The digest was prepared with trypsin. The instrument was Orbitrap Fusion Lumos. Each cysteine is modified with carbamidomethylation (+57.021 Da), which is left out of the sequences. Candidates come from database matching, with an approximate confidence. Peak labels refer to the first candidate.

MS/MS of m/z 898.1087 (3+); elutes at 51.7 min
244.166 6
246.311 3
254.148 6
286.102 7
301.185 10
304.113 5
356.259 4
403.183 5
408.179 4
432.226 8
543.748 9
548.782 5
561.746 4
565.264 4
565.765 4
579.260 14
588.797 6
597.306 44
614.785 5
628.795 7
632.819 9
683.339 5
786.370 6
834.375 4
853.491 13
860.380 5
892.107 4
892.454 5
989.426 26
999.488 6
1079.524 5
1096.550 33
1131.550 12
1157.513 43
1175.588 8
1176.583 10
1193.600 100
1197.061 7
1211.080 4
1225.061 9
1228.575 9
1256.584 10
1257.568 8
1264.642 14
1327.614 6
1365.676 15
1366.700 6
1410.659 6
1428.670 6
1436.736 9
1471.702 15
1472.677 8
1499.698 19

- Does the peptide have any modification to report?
  No.

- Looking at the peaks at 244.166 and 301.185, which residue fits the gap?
  The residue mass of glycine (G) is 57.021, which matches the gap of 57.019.

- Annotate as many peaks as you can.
  y2 at 244.166, b3-H2O at 286.102, y3 at 301.185, b3 at 304.113, b4 at 403.183, y4 at 432.226, b9^2+ at 543.748, y10^2+ at 548.782, b10^2+ at 579.260, y11-NH3^2+ at 588.797, y11^2+ at 597.306, b11^2+ at 628.795, y12^2+ at 632.819, y13^2+ at 683.339, y7 at 786.370, b7 at 860.380, precursor-H2O^3+ at 892.107, b8 at 989.426, y9 at 999.488, y10-NH3 at 1079.524, y10 at 1096.550, b10 at 1157.513, y11-H2O at 1175.588, y11-NH3 at 1176.583, y11 at 1193.600, b23^2+ at 1225.061, b11 at 1256.584, y12 at 1264.642, b12 at 1327.614, y13 at 1365.676, b13-H2O at 1410.659, b13 at 1428.670, y14 at 1436.736, a14 at 1471.702, b14 at 1499.698

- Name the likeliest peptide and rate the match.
  SSEVWRDEPAVATAPPGRPQEMGPK
Confidence: 0.99
Lower-ranked matches: -

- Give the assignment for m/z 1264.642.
  The ion y12 gives the peak at m/z 1264.642; it corresponds to the last 12 residues (APPGRPQEMGPK), charge 1+.

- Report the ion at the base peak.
  Assignment for m/z 1193.600: y11, i.e. the last 11 residues (PPGRPQEMGPK), charge 1+.